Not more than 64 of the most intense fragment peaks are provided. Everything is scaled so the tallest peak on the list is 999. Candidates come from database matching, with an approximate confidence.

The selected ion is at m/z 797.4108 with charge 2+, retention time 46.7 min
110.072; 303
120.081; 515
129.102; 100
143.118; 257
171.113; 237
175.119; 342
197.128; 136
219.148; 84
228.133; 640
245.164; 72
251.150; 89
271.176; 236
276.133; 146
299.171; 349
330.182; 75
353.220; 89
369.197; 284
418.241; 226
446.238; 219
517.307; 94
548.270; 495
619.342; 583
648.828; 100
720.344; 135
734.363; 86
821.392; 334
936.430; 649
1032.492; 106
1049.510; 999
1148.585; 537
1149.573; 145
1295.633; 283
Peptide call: GLGAFVIDSDHLGHR
Conf.: 99%
Competing matches: none close
Theoretical neutral mass: 1592.8059 Da | Intensity explained: 83% | Bonds covered: 11 of 14 | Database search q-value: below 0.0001 | Source protein: Bifunctional coenzyme A synthase (COASY, Q13057) | Residues: 380-394
Matched peaks: y9 = 1049.510, y8 = 936.430, b3 = 228.133, y5 = 619.342, y10 = 1148.585, imm F = 120.081, b4 = 299.171, y1 = 175.119, y7 = 821.392, imm H = 110.072, y3 = 369.197, y11 = 1295.633, a2 = 143.118, b2 = 171.113, a4 = 271.176, a5 = 418.241, b5 = 446.238, int GAF = 276.133, y9-NH3 = 1032.492, int HL = 251.150, y6 = 734.363

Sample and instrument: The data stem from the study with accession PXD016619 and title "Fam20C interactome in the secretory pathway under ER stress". Source organism: Homo sapiens. The sample: strain: HepG2; material: cells; genotype: FLAG-tagged Fam20C overexpression; extract: anti-FLAG immunoprecipitation, in-gel digest. Digestion protease: trypsin. MS2 spectra: HCD, acquired on Q Exactive.